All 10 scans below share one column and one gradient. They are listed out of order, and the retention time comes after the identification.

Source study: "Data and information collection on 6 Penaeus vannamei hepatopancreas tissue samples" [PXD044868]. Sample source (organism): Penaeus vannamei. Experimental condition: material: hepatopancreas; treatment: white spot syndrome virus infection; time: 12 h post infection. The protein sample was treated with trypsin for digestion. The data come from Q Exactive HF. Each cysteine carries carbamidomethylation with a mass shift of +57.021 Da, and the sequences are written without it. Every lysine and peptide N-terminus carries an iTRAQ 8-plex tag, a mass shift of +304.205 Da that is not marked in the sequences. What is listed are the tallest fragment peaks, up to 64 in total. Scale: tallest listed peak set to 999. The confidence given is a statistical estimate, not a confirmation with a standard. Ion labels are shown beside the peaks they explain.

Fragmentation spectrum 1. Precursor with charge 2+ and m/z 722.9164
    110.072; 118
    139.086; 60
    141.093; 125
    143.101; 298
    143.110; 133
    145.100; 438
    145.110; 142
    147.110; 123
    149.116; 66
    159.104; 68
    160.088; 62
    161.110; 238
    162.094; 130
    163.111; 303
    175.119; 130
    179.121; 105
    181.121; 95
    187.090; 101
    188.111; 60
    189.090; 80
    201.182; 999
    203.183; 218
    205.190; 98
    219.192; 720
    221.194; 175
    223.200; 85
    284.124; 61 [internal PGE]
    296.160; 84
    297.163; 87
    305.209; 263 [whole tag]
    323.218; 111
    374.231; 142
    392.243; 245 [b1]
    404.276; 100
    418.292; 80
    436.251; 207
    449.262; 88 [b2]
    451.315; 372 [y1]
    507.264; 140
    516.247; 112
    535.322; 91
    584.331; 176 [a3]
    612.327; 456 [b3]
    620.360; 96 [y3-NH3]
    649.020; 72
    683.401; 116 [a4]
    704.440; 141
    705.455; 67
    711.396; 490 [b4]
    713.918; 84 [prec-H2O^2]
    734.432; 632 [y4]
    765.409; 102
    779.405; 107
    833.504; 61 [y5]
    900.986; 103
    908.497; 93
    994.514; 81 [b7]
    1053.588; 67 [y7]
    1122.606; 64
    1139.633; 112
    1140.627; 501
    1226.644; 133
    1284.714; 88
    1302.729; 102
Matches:
#1 SGYVPGEK (high, 95%)
RT: 25.1 min

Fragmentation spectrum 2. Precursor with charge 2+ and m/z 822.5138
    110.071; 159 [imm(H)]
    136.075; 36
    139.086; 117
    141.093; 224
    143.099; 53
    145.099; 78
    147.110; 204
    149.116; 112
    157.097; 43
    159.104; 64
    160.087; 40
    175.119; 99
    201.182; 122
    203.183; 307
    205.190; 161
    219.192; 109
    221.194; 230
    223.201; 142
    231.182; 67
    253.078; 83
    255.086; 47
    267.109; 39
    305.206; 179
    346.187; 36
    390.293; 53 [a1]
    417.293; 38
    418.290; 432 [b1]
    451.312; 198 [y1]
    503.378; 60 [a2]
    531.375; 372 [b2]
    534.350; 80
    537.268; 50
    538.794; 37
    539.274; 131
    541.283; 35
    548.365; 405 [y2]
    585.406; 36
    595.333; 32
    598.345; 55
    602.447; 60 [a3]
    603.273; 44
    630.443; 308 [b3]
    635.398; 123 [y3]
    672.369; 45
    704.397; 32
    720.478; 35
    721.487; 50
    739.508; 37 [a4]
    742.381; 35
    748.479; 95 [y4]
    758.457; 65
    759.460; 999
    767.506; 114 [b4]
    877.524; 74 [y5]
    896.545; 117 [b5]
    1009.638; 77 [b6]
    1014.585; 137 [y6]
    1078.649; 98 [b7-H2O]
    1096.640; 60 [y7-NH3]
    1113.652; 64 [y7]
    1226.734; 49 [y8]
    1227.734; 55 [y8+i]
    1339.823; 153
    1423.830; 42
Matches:
#1 LLVHELSPK (very high, 99%)
RT: 38.4 min

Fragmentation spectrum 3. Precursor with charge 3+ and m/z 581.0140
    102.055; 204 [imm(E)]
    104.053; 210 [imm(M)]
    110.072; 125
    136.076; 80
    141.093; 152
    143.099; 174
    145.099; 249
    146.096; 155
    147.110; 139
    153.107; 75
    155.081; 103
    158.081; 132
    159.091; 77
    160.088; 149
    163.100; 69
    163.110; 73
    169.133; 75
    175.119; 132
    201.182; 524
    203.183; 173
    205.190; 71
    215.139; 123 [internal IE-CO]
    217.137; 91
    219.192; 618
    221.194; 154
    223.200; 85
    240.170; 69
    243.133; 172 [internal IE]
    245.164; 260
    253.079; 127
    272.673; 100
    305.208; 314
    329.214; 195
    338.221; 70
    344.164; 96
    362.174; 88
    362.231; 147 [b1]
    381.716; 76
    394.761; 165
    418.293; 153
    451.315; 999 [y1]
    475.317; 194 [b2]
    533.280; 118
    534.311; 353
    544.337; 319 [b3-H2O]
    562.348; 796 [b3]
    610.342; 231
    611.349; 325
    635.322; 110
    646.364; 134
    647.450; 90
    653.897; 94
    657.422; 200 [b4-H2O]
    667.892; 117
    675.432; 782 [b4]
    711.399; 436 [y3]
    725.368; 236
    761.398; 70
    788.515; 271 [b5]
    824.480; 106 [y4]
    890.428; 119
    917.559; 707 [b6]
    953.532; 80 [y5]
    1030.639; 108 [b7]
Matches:
#1 GISLIEIMEK (very high, 99%)
RT: 54.1 min

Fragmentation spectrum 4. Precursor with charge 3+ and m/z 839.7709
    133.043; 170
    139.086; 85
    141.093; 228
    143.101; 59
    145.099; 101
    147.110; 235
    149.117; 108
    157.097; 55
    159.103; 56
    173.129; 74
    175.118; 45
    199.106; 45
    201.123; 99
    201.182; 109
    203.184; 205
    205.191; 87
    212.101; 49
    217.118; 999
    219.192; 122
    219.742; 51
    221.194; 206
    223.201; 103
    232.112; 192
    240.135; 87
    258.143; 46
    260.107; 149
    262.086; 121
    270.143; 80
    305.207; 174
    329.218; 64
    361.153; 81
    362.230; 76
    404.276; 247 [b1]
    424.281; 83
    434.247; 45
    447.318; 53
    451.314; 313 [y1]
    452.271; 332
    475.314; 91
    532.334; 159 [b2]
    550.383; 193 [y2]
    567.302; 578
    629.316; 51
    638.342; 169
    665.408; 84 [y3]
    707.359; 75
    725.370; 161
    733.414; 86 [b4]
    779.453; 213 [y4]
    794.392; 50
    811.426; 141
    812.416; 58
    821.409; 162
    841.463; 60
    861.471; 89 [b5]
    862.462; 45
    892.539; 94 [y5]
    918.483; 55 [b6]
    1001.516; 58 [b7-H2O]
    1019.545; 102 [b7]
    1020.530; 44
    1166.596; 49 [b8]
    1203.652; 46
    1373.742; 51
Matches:
#1 VQSNQGTFGDDTALNDVK (very high, 99%)
RT: 36.7 min

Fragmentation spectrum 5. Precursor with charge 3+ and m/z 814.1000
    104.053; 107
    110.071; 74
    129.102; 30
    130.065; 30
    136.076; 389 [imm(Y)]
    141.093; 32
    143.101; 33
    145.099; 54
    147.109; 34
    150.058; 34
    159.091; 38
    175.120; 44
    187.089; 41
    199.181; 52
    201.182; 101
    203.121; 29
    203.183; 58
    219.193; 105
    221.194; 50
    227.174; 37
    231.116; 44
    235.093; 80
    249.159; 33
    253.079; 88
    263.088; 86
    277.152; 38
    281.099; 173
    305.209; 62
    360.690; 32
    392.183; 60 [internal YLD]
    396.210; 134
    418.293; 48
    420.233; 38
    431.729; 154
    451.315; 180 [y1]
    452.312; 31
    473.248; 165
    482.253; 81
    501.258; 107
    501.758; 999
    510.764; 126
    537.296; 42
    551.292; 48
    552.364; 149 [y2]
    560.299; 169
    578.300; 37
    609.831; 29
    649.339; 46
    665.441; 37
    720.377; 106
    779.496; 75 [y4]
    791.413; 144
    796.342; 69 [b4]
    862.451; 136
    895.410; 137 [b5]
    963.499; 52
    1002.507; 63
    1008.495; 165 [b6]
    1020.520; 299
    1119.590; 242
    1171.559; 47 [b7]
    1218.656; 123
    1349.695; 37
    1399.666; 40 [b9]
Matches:
#1 CSEDVLYLDYVNITK (very high, 99%)
RT: 52.3 min

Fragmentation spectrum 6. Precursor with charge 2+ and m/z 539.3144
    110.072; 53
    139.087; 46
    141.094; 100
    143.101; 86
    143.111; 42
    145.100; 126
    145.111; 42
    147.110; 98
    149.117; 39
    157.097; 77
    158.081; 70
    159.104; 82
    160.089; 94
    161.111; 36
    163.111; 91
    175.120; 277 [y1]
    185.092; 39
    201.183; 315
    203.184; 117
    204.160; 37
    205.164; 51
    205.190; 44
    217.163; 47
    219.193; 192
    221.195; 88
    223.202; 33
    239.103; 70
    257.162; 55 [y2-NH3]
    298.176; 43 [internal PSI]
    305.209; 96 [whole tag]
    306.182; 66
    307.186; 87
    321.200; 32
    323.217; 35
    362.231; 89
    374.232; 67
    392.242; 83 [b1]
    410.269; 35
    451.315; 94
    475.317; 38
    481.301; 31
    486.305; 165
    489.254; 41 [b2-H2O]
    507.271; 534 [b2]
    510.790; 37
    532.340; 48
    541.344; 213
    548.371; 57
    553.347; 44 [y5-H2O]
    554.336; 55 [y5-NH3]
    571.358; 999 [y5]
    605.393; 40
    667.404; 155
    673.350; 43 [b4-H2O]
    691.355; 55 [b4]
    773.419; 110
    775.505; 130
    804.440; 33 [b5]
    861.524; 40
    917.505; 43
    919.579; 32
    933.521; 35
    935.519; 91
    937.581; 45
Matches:
#1 SDPSIVR (high, 95%)
RT: 20.8 min

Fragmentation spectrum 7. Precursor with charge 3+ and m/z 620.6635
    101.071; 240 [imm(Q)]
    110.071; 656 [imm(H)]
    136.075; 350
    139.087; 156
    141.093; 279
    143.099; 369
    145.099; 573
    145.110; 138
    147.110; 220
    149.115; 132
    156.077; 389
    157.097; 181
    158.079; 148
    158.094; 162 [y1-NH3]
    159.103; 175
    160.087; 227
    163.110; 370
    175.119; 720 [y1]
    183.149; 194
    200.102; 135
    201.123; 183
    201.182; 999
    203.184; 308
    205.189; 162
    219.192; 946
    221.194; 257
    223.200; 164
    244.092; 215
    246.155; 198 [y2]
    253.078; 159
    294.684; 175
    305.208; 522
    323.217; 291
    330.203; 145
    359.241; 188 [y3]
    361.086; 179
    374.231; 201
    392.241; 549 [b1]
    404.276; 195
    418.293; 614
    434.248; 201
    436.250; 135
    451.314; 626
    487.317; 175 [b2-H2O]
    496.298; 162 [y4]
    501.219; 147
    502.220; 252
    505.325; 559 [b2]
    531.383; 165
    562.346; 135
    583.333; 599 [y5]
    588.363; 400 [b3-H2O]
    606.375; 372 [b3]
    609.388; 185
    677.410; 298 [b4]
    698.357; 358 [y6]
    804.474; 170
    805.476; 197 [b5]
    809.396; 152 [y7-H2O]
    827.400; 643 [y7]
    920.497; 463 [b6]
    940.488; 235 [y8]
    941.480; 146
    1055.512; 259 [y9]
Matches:
#1 SITAQDIEDSHLAR (very high, 99%)
RT: 34.2 min

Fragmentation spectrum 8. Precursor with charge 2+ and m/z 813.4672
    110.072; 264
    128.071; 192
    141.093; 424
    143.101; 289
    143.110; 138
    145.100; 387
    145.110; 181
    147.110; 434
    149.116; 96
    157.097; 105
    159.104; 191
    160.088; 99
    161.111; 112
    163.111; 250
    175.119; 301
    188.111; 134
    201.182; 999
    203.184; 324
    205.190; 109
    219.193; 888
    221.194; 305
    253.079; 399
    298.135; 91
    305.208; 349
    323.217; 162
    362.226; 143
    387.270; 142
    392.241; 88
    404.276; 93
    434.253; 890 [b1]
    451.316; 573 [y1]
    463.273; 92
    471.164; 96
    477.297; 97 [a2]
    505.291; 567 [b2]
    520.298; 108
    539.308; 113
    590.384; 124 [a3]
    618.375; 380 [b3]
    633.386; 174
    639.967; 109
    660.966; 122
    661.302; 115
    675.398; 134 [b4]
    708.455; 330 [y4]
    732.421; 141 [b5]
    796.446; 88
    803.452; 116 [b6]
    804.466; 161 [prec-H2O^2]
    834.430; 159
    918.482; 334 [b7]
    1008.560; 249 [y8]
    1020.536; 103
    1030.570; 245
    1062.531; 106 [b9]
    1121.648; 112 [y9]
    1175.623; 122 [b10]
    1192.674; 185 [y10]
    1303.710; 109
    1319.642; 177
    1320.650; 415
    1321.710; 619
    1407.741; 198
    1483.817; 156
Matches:
#1 EALGGADSGLK (very high, 99%)
RT: 29.9 min

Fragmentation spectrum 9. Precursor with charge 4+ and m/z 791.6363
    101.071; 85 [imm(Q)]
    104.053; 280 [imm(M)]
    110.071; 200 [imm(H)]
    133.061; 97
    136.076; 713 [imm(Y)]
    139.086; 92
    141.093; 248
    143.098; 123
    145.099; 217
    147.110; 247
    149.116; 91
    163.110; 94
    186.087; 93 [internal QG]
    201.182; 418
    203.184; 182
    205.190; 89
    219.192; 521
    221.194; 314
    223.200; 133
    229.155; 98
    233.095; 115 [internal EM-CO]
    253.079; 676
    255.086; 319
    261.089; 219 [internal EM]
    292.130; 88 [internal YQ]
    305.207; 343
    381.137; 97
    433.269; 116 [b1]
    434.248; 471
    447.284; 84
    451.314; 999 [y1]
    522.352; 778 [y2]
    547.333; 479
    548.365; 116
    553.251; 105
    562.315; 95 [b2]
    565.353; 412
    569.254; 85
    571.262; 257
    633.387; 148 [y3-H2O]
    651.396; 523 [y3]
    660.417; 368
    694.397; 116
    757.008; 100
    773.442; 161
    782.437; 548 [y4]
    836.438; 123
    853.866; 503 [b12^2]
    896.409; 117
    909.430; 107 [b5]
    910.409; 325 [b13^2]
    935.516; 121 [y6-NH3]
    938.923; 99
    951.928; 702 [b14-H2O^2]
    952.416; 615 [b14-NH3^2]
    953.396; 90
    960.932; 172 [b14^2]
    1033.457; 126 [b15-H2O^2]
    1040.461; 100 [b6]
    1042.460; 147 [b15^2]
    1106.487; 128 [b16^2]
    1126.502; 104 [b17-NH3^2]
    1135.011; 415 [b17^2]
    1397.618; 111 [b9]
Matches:
#1 QEMSEMVEEHGDITYQGIMEAK (very high, 99%)
RT: 46.8 min

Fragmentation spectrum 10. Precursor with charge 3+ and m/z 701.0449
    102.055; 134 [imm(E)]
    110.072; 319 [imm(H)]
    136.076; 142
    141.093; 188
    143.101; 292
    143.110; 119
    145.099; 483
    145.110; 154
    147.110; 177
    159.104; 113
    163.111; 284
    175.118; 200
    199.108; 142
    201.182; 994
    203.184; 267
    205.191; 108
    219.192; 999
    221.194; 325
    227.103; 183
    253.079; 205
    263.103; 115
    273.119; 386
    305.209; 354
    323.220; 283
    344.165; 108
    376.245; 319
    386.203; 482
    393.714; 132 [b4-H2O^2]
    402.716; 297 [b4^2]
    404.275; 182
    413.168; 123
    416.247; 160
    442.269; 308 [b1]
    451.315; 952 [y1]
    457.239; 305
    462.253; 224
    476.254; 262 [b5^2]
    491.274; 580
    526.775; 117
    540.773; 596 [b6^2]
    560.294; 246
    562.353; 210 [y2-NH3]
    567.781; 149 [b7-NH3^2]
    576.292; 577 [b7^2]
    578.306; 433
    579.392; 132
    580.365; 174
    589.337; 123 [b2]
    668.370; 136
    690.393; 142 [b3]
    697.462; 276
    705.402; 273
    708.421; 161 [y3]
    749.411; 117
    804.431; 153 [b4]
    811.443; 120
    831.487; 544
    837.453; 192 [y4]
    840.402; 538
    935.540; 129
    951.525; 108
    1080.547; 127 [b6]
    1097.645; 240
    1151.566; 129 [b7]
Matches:
#1 HFTNFEALEEQK (very high, 99%)
RT: 38.2 min